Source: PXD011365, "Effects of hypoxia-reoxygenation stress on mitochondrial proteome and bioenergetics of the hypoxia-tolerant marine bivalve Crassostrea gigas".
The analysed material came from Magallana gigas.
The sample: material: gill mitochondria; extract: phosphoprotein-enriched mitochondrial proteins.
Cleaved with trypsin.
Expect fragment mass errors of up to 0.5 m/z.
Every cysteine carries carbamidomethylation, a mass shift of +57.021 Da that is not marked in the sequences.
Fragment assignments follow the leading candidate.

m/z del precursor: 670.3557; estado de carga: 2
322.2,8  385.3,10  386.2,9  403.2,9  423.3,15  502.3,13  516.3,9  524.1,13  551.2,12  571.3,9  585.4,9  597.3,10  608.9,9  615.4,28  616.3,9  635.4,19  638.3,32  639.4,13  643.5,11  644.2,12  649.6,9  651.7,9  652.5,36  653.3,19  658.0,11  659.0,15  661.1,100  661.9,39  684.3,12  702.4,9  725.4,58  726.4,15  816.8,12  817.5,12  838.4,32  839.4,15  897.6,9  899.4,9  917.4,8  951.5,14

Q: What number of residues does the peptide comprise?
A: Residues: 12.

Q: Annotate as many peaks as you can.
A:
322.2: y2
423.3: y3
551.2: y4
638.3: y5
725.4: y6
838.4: y7
951.5: y8
585.4: y10²⁺
502.3: b5
615.4: b6
702.4: b7
917.4: b9
597.3: b6-H2O
684.3: b7-H2O
899.4: b9-H2O
661.1: precursor-H2O²⁺
616.3: b6 M+1
639.4: y5 M+1
726.4: y6 M+1
839.4: y7 M+1

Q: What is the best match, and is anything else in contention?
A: VASMLLSSQTFR
Confidence in the match: 0.99

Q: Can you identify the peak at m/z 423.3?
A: That peak, m/z 423.3, is y3: the last 3 residues (TFR), charge 1+.

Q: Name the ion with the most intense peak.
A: The peak at m/z 661.1 belongs to precursor-H2O²⁺, i.e. the whole peptide after loss of water.

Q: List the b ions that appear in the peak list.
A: b5, b6, b7 and b9.

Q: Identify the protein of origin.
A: Poly [ADP-ribose] polymerase (A0A8W8JSZ5), residues 840 to 851.